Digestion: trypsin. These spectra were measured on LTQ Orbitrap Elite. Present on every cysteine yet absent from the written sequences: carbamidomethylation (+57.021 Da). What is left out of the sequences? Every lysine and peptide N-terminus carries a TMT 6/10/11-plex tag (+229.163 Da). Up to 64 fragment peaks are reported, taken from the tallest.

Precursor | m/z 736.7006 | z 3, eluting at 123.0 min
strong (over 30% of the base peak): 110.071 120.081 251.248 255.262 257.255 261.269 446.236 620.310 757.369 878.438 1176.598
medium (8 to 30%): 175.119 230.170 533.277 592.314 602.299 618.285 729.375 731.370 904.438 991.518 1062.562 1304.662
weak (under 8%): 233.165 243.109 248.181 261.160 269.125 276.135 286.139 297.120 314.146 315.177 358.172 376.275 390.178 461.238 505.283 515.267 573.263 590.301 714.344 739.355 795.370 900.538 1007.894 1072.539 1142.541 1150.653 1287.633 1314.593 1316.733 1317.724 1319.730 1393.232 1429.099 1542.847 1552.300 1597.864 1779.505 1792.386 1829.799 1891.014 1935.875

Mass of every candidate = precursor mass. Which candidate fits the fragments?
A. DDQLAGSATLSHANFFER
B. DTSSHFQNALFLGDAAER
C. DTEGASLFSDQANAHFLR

DTSSHFQNALFLGDAAER, option B.

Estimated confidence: 0.99
Peak identities: 175.119 is y1; 446.236 is y4; 618.285 is y6; 731.370 is y7; 878.438 is y8; 991.518 is y9; 1062.562 is y10; 1176.598 is y11; 1304.662 is y12; 533.277 is b3; 620.310 is b4; 757.369 is b5; 904.438 is b6; 358.172 is y3-NH3; 714.344 is y7-NH3; 1287.633 is y12-NH3; 515.267 is b3-H2O; 602.299 is b4-H2O; 505.283 is a3; 592.314 is a4; 729.375 is a5; 233.165 is int. LF-CO; 243.109 is int. QN; 261.160 is int. LF; 276.135 is int. FQ; 286.139 is int. LGD; 314.146 is int. QNA; 390.178 is int. FQN; 110.071 is Imm-H; 120.081 is Imm-F; 230.170 is whole tag